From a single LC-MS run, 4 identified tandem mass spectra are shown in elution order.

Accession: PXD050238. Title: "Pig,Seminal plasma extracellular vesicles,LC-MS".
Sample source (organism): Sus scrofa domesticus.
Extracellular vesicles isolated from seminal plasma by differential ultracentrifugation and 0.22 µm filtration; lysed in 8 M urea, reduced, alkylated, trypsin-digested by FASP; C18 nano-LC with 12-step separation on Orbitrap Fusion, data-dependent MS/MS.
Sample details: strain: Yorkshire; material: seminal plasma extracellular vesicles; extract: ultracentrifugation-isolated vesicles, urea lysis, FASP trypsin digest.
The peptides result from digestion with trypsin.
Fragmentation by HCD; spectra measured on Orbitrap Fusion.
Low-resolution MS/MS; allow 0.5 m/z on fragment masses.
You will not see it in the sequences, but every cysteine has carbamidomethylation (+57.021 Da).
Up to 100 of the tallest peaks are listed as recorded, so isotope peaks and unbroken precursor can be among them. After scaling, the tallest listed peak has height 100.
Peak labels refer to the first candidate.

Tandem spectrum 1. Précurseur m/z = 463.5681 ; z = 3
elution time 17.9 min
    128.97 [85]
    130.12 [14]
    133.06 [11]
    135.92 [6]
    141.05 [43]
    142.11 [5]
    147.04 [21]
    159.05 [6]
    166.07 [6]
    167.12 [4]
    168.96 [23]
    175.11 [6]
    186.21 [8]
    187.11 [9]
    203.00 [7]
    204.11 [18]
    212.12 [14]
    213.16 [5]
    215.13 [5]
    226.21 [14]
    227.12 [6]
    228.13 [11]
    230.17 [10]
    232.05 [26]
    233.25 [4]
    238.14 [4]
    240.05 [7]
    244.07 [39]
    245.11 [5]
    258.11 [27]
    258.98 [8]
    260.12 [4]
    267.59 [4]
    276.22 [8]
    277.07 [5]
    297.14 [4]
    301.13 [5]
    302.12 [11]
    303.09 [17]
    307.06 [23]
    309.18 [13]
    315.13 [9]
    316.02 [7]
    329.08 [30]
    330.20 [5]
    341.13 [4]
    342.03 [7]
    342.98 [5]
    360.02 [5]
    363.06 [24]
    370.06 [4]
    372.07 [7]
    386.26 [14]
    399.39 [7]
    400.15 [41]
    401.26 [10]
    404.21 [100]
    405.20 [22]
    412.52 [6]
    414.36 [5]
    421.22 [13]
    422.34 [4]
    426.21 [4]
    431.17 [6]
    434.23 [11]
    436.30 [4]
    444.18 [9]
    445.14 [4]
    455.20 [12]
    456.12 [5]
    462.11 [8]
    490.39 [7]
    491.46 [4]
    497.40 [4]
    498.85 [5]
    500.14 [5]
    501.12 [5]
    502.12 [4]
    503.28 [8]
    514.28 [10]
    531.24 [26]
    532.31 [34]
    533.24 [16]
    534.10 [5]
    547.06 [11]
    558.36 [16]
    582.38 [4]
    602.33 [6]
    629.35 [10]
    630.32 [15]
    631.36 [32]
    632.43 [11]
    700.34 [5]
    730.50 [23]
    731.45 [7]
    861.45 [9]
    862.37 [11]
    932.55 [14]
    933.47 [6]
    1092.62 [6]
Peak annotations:
- 147.04: y1
- 307.06: y2
- 404.21: y3
- 532.31: y4
- 631.36: y5
- 730.50: y6
- 244.07: y6(3+)
- 861.45: y7
- 932.55: y8
- 1092.62: y9
- 547.06: y9(2+)
- 582.38: y10(2+)
- 421.22: y11(3+)
- 128.97: b2
- 226.21: b3
- 297.14: b4
- 386.26: y3-H2O
- 514.28: y4-H2O
- 405.20: y3 M+1
- 533.24: y4 M+1
- 632.43: y5 M+1
- 731.45: y6 M+1
- 933.47: y8 M+1
Likeliest peptide: GAPACAMVVKPCK
ID confidence: 99%

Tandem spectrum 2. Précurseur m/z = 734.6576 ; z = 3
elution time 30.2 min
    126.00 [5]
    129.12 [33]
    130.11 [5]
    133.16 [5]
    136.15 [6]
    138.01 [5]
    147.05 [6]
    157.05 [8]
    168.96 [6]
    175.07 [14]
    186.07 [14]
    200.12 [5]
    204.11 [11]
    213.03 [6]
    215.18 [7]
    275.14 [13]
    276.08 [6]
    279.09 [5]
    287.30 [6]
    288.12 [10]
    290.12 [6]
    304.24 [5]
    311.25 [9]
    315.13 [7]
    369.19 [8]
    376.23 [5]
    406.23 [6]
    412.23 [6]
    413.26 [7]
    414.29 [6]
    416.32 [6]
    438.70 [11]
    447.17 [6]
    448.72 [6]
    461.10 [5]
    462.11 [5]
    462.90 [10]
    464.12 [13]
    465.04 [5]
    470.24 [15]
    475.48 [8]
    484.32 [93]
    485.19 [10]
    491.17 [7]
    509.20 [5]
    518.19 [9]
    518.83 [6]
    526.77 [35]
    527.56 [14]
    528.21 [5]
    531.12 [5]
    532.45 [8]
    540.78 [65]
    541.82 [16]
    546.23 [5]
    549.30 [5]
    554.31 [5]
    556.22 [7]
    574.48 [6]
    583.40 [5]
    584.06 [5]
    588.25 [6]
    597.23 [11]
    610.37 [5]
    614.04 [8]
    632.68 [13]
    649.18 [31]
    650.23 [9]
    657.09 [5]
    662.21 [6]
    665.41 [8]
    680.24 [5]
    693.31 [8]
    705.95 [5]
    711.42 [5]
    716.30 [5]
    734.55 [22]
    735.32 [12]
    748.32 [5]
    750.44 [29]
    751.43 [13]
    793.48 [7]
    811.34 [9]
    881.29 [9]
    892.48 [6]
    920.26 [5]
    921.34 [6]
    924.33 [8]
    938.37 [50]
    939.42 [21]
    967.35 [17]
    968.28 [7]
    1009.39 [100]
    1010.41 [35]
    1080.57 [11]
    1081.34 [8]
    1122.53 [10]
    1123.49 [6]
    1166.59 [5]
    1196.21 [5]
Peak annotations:
- 175.07: y1
- 304.24: y2
- 464.12: y3
- 649.18: y5
- 750.44: y6
- 881.29: y7
- 938.37: y8
- 1009.39: y9
- 1122.53: y10
- 892.48: y15(2+)
- 157.05: b2
- 288.12: b3
- 556.22: b5
- 693.31: b6
- 967.35: b8
- 484.32: b8(2+)
- 1080.57: b9
- 540.78: b9(2+)
- 597.23: b10(2+)
- 632.68: b11(2+)
- 447.17: y3-NH3
- 921.34: y8-NH3
- 129.12: a2
- 465.04: y3 M+1
- 650.23: y5 M+1
- 751.43: y6 M+1
- 939.42: y8 M+1
- 968.28: b8 M+1
- 1010.41: y9 M+1
- 1123.49: y10 M+1
Likeliest peptide: GVMMHHCNLIAGMTGQCER
ID confidence: 99%

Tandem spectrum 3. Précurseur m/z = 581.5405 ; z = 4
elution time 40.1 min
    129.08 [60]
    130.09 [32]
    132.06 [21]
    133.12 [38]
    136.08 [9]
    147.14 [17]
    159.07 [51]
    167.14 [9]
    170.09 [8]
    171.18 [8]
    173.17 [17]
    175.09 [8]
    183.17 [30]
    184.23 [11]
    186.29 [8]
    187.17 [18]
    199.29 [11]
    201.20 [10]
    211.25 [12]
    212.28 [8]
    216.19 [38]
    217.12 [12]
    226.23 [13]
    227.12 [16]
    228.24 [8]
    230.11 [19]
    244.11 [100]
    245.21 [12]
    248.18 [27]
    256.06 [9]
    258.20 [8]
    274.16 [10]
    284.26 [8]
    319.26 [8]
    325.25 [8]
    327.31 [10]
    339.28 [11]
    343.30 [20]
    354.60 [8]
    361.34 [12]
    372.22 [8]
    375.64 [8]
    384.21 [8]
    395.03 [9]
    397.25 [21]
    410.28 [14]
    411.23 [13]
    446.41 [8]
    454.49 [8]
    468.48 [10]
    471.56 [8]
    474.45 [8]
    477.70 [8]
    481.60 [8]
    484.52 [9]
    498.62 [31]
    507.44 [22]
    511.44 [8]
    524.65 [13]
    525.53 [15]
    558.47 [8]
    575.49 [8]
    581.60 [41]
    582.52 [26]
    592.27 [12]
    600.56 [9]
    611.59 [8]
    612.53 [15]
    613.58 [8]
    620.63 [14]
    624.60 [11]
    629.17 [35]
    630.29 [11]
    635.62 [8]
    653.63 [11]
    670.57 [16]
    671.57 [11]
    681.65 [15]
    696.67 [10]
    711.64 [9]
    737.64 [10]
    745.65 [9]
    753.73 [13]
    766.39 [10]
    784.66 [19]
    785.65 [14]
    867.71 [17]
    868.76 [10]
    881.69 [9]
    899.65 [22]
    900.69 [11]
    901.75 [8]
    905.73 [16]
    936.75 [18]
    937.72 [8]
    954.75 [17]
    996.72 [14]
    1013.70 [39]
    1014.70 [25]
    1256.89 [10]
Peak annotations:
- 147.14: y1
- 248.18: y2
- 361.34: y3
- 498.62: y4
- 670.57: y6
- 784.66: y7
- 899.65: y8
- 1013.70: y9
- 600.56: y10(2+)
- 1256.89: y11
- 629.17: y11(2+)
- 244.11: b2
- 343.30: b3
- 471.56: b4
- 681.65: b6
- 867.71: b8
- 954.75: b9
- 226.23: b2-H2O
- 325.25: b3-H2O
- 936.75: b9-H2O
- 216.19: a2
- 653.63: y6-NH3 or a6
- 159.07: imm(W)
- 868.76: b8 M+1
- 900.69: y8 M+1
- 1014.70: y9 M+1
Likeliest peptide: DQVKPIADSLGWNDNGDHLTK
ID confidence: 99%

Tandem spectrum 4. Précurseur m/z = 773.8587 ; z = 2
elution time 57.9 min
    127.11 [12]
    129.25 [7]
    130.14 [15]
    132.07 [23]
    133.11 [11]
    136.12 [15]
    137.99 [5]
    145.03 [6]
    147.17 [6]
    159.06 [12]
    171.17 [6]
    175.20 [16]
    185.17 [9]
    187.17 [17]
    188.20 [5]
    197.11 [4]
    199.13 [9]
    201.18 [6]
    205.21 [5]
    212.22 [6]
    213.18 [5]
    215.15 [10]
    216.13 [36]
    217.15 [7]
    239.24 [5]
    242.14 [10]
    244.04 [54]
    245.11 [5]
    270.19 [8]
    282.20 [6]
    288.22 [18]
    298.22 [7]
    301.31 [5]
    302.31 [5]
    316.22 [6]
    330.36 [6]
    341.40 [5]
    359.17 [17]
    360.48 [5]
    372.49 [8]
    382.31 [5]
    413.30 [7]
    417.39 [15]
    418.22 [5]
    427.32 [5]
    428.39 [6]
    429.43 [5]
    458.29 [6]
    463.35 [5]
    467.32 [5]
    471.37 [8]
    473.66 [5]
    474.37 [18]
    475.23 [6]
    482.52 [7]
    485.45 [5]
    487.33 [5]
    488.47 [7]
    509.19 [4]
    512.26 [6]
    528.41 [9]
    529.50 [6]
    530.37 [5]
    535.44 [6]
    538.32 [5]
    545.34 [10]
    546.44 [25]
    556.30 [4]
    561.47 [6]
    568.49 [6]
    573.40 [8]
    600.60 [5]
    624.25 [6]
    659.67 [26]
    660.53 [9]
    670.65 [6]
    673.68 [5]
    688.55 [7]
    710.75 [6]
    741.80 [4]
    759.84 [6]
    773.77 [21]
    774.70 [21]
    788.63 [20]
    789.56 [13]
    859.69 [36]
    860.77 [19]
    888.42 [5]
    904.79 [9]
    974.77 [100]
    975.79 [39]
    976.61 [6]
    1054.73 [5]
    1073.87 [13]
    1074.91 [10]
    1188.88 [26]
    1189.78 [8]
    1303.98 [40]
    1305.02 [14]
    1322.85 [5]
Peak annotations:
- 175.20: y1
- 288.22: y2
- 417.39: y3
- 546.44: y4
- 659.67: y5
- 788.63: y6
- 859.69: y7
- 974.77: y8
- 1073.87: y9
- 1188.88: y10
- 1303.98: y11
- 244.04: b2
- 359.17: b3
- 474.37: b4
- 573.40: b5
- 688.55: b6
- 888.42: b8
- 341.40: b3-H2O
- 216.13: a2
- 545.34: a5
- 528.41: y4-H2O or y9-H2O(2+)
- 159.06: imm(W)
- 418.22: y3 M+1
- 475.23: b4 M+1
- 660.53: y5 M+1
- 789.56: y6 M+1
- 860.77: y7 M+1
- 975.79: y8 M+1
- 1074.91: y9 M+1
- 1189.78: y10 M+1
- 1305.02: y11 M+1
Likeliest peptide: GWDDVDAEIEEIR
ID confidence: 99%